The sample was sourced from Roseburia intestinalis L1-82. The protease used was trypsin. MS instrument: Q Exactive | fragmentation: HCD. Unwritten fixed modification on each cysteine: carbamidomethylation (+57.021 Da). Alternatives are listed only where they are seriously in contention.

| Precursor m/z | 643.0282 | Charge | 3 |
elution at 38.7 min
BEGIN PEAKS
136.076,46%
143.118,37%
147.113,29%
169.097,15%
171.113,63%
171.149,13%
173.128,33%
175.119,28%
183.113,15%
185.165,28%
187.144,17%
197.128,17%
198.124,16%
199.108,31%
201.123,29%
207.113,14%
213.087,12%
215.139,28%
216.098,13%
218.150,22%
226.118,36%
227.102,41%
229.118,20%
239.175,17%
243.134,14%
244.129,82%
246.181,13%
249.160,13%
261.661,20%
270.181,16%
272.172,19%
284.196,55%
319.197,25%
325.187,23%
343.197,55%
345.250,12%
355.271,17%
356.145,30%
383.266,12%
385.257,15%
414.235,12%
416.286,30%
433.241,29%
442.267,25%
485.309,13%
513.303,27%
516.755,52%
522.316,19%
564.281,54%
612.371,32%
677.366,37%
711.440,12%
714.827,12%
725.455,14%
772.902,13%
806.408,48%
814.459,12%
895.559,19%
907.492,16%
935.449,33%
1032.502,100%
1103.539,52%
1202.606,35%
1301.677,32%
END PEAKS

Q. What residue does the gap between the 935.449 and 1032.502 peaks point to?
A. The spacing comes out at 97.053. That corresponds to proline (P), residue mass 97.053.

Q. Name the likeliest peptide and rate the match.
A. IGLVN(deam)KVVAPEELMNTAK (probable)

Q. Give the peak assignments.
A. 1032.502 = y9, 244.129 = internal N(deam)K, 171.113 = b2, 343.197 = internal VN(deam)K, 284.196 = b3, 564.281 = y5, 1103.539 = y10, 516.755 = y9++, 806.408 = y7, 227.102 = internal PE, 677.366 = y6, 143.118 = a2, 1202.606 = y11, 935.449 = y8, 1301.677 = y12, 199.108 = internal PE-CO, 356.145 = internal PEE, 147.113 = y1, 201.123 = y2-NH3, 433.241 = y4, 215.139 = internal EL-CO, 442.267 = internal VN(deam)KV, 319.197 = y3, 218.150 = y2, 895.559 = b9, 355.271 = a4, 270.181 = internal GLV, 907.492 = y17++, 169.097 = internal AP, 725.455 = b7, 243.134 = internal EL, 216.098 = internal NT, 772.902 = y14++, 383.266 = b4

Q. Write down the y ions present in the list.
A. y1, y2, y3, y4, y5, y6, y7, y8, y9, y10, y11, y12, y14 and y17.

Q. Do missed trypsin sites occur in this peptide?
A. Uncut after K6; total 1.